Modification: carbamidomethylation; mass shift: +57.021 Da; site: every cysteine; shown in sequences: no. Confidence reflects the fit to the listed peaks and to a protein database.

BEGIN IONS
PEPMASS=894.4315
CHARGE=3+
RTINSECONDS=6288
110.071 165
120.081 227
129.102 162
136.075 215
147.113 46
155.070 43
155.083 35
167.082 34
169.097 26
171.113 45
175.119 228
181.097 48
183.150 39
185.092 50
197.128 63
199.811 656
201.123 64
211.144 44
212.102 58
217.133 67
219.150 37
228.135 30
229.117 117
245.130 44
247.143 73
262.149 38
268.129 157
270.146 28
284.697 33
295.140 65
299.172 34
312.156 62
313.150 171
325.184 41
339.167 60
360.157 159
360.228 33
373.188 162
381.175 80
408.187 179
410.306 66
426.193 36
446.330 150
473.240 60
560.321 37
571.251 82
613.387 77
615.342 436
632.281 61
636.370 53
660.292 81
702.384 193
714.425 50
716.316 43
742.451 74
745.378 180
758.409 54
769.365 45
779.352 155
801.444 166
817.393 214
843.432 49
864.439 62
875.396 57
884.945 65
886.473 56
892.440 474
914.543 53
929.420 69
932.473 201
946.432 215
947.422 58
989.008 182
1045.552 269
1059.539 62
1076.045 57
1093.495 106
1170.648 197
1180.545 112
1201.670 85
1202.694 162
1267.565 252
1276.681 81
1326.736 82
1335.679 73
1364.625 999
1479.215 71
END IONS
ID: FPFQCVLPTNLPSSFESDFGHVR
Reliability: confident
Mods: only the fixed ones; Calculated mass: 2680.2744 Da; Error: -0.6 ppm; Bond coverage: 11 of 22; Protein match: Arrestin domain-containing protein 17 (724328, A0A7M7FYT4); Protein positions: 103-125
Ion assignments:
1364.625  y12
892.440  b7
615.342  y5
1267.565  y11
175.119  y1
120.081  immonium F
946.432  y8
817.393  y7
313.150  int. PTN
110.071  immonium H
373.188  int. PFQ
779.352  b6
1180.545  y10
1093.495  y9
929.420  y8-NH3
217.133  a2
295.140  int. PTN-H2O
864.439  a7
632.281  int. PFQCV
875.396  b7-NH3
245.130  b2
325.184  int. NLP

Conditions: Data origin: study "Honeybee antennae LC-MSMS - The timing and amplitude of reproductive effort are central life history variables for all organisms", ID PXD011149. The specimen is from Apis mellifera. Proteins were cut into peptides with trypsin. Instrument for these spectra: Q Exactive.